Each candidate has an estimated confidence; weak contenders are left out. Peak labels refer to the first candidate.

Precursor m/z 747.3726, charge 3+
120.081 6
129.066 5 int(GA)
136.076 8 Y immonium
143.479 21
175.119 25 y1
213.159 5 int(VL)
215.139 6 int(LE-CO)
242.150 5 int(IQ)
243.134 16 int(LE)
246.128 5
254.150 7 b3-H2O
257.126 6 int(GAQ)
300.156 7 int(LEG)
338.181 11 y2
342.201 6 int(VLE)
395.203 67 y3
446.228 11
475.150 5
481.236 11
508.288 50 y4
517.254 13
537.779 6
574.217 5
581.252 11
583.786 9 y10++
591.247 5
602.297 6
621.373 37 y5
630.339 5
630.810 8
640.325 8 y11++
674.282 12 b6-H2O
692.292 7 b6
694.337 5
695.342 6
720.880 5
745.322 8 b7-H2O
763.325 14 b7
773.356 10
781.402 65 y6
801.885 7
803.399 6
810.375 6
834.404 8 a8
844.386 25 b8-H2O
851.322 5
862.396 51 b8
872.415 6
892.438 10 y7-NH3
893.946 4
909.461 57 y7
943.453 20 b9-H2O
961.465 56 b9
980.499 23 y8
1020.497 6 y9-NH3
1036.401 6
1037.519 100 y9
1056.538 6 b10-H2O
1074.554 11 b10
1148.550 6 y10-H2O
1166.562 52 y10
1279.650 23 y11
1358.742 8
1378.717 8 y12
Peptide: ASIQEM(+31.99)AVVLEGAQC(+57.02)IIGYR
Probability correct: 85%
Other candidates: anything else - 15%
Mass error: -0.8 ppm
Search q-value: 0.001
Protein: Condensin complex subunit dpy-26 (dpy-26, G5EGE9)
Position in protein: 92-111

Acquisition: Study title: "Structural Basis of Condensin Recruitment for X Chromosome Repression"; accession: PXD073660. Sample source (organism): Caenorhabditis elegans. The study asks how the C. elegans dosage compensation condensin IDC is recruited to the X chromosomes and identifies SDC-3 as an adaptor binding the DPY-27 elbow. Purified recombinant condensin IDC subcomplexes and SDC-3 fragments were cross-linked with BS3 and analysed by cross-linking mass spectrometry to support cryo-EM structural modelling. Conditions of this sample: treatment: BS3 cross-linking; dose: 0.5 mM BS3; extract: in-gel trypsin digest of cross-linked bands. Digestion enzyme: trypsin. Spectra from Orbitrap Ascend.